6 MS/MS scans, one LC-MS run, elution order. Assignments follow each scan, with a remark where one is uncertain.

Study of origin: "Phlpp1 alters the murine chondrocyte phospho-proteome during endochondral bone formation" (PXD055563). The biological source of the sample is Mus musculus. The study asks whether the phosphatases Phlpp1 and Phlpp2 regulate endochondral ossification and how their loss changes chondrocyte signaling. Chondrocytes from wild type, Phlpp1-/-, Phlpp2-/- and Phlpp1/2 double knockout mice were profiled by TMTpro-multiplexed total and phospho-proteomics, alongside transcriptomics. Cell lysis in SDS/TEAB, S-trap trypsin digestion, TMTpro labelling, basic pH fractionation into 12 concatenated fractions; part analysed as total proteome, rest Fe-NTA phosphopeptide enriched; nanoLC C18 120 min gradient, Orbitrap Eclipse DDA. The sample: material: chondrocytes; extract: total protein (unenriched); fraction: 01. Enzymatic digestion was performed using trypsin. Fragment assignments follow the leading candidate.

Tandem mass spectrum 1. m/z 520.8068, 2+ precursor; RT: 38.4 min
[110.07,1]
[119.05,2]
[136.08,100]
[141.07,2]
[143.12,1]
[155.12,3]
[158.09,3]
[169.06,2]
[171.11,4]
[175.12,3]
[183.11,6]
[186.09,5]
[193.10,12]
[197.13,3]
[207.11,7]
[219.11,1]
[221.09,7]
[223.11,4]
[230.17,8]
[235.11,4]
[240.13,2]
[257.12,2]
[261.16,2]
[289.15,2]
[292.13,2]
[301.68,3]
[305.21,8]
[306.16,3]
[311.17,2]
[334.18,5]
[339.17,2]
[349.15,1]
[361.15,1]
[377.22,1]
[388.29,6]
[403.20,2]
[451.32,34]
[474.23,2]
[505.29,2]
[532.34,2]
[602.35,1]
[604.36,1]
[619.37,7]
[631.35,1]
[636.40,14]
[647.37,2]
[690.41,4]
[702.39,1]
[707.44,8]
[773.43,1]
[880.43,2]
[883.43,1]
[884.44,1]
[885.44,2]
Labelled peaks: imm Y 136.08; a2+ 143.12; AN-CO internal 158.09; b2+ 171.11; AN internal 186.09; GY-CO internal 193.10; YA-CO internal 207.11; GY internal 221.09; YA internal 235.11; ANA internal 257.12; GYA internal 292.13; cleaved tag 305.21; b3+ 334.18; YAN internal 349.15; y1+ 451.32; y3-NH3+ 619.37; y3+ 636.40; y4-NH3+ 690.41; y4+ 707.44
Best match: LGYANAK[TMTpro]
Confidence: probable
Modifications: a TMTpro tag on K7

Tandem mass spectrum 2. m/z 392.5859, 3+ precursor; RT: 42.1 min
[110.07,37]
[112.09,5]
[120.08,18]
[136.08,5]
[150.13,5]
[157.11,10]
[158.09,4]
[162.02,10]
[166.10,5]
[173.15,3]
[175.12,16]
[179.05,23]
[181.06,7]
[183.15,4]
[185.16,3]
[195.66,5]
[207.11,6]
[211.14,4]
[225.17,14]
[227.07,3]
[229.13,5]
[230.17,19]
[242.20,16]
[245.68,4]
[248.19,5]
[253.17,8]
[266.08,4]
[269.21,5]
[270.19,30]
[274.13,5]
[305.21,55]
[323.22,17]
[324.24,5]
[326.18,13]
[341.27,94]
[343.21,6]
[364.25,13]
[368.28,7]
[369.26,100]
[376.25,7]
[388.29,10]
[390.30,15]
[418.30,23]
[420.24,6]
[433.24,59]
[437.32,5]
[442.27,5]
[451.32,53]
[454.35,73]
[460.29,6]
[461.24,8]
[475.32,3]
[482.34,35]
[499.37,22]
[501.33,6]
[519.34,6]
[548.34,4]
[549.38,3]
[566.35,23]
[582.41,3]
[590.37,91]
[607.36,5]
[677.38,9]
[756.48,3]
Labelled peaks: imm R-NH3 112.09; a2+ 242.20; b2-NH3+ 253.17; b2+ 270.19; cleaved tag 305.21; a3+ 341.27; b3+ 369.26; y1+ 451.32; a4+ 454.35; b4+ 482.34; y2-H2O+ 548.34; y2+ 566.35; y3-NH3+ 677.38
Best match: RLVIQDK[TMTpro]
Confidence: confident
Modifications: a TMTpro tag on K7
Protein: Large ribosomal subunit protein uL18 (Rpl5, P47962)
Residues: 35-41

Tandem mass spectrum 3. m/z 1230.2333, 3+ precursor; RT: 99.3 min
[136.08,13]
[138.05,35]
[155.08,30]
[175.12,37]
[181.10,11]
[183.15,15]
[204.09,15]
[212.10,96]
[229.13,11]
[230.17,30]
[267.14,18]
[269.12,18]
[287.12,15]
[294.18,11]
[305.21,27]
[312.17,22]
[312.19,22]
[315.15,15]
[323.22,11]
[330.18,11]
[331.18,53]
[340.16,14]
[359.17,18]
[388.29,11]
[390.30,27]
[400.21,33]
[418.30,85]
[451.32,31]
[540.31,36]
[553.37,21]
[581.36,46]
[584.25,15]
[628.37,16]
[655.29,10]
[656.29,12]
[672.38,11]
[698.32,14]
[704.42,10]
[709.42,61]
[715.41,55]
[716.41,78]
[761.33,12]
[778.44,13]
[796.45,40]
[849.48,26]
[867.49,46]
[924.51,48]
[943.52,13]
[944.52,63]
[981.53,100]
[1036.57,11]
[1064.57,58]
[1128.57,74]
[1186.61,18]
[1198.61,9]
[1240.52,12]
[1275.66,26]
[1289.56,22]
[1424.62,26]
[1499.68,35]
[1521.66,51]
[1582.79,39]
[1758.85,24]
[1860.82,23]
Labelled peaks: imm Y 136.08; PGG internal 212.10; PGGG internal 269.12; PTI-H2O internal 294.18; cleaved tag 305.21; PTI internal 312.19; PGGGA internal 340.16; PGGF internal 359.17; a1+ 390.30; b1+ 418.30; a2+ 553.37; b2+ 581.36; b3+ 709.42; b4-H2O+ 778.44; b4+ 796.45; b5-H2O+ 849.48; b5+ 867.49; b6+ 924.51; b7+ 981.53; b8-CH4SO+ 1064.57; b8+ 1128.57; y13+ 1240.52; b11-CH4SO+ 1275.66; y15+ 1424.62; y16+ 1521.66; y21+ 1860.82
Best match: [TMTpro]-LYQSAGGM[Oxidation]PGGMPGGFPGGGAPPSGGASSGPTIEEVD with a sodium ion in place of a proton (+21.982 Da) (unlocalised)
Confidence: unlikely

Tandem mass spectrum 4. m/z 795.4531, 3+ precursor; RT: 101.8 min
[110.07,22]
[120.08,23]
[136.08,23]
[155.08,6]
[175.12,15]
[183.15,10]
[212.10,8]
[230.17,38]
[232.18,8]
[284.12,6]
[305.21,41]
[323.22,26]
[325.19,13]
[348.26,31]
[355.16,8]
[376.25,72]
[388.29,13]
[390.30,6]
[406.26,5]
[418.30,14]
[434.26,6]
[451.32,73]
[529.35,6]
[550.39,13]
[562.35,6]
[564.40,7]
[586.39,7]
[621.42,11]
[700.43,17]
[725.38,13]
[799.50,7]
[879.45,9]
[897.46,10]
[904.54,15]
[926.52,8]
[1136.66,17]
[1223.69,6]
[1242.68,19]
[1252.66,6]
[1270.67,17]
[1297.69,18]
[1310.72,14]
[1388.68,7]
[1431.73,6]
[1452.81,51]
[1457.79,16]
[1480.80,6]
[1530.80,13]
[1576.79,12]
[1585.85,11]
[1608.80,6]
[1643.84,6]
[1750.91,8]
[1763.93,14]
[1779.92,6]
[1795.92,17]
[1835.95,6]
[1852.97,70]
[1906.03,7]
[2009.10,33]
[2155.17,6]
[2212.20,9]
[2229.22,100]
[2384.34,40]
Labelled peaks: imm F 120.08; cleaved tag 305.21; PLN internal 325.19; a1+ 348.26; b1+ 376.25; y1+ 451.32; y2+ 550.39; b3+ 586.39; y3+ 621.42; b4+ 700.43; b5+ 799.50; y6+ 926.52; y8+ 1136.66; y9+ 1223.69; y10+ 1310.72; y11+ 1457.79; y12+ 1585.85; b14+ 1763.93; y16+ 2009.10; precursor+ 2384.34
Best match: [TMTpro]-APLNVQFSSPLPGEAVK[TMTpro] + a sodium ion in place of a proton (+21.982 Da) (site open)
Confidence: probable
Protein: Filamin-B (Flnb, Q80X90)
Residues: 878-894

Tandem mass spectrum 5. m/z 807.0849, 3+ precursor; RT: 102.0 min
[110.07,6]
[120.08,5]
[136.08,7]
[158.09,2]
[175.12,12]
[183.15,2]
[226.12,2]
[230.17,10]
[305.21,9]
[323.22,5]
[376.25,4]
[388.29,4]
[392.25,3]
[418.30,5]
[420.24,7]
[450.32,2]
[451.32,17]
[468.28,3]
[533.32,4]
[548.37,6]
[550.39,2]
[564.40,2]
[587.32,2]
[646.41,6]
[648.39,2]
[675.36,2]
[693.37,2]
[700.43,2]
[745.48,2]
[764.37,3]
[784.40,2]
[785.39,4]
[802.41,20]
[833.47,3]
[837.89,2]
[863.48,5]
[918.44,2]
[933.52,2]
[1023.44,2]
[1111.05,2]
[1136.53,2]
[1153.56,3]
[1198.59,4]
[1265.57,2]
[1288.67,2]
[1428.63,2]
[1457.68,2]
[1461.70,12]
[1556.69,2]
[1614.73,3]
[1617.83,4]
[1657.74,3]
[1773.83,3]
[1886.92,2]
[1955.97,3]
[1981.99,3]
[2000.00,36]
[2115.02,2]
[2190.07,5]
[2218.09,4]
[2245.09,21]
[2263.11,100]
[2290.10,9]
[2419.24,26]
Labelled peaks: imm Y 136.08; y1-NH3+ 158.09; y1+ 175.12; cleaved tag 305.21; a1+ 392.25; b1+ 420.24; b2+ 533.32; y7+ 587.32; b3+ 646.41; b4+ 745.48; y9-H2O+ 784.40; y9-NH3+ 785.39; y9+ 802.41; y17++ 837.89; y13-NH3+ 1265.57; b9+ 1288.67; y14-NH3+ 1428.63; y16-NH3+ 1556.69; b12+ 1617.83; y17-NH3+ 1657.74; y18+ 1773.83; y19+ 1886.92; y20-H2O+ 1981.99; y20+ 2000.00; b19-NH3+ 2115.02; precursor+ 2419.24
Best match: [TMTpro]-DLLVTGAYEITDQSGGAGGLR + a sodium ion in place of a proton (+21.982 Da) (site open)
Confidence: possible

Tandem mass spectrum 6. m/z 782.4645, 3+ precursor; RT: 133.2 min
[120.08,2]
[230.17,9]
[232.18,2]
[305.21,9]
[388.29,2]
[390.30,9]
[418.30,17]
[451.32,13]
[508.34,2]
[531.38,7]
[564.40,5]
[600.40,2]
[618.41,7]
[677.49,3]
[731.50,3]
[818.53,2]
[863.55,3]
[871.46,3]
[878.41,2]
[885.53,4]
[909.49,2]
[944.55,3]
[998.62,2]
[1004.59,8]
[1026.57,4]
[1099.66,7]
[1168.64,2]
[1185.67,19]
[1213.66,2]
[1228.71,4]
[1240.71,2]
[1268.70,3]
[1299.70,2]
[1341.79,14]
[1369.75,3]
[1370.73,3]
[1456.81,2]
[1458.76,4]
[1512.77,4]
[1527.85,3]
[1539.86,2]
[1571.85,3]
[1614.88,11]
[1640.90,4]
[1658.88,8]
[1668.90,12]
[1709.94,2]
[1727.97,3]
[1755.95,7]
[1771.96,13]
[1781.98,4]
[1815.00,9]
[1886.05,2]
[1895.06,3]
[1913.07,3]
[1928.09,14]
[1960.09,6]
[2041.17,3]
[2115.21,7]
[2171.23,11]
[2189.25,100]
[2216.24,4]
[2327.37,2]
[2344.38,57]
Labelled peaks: cleaved tag 305.21; a1+ 390.30; b1+ 418.30; y1+ 451.32; b2+ 531.38; y2+ 564.40; b3-H2O+ 600.40; b3+ 618.41; y3+ 677.49; b4+ 731.50; b5+ 818.53; y5+ 863.55; b7+ 1004.59; b8-H2O+ 1099.66; y8+ 1228.71; a9+ 1240.71; b9+ 1268.70; y9+ 1341.79; b10+ 1369.75; y10+ 1456.81; y11+ 1527.85; b12+ 1539.86; y12+ 1614.88; a13+ 1640.90; b13+ 1668.90; y13+ 1727.97; b14+ 1781.98; y14+ 1815.00; b15+ 1895.06; y15+ 1928.09
Best match: [TMTpro]-ILSISADIETIGEILK[TMTpro] plus a sodium ion in place of a proton (+21.982 Da), site not determined
Confidence: probable
Protein: Heterogeneous nuclear ribonucleoprotein K (Hnrnpk, P61979)
Residues: 87-102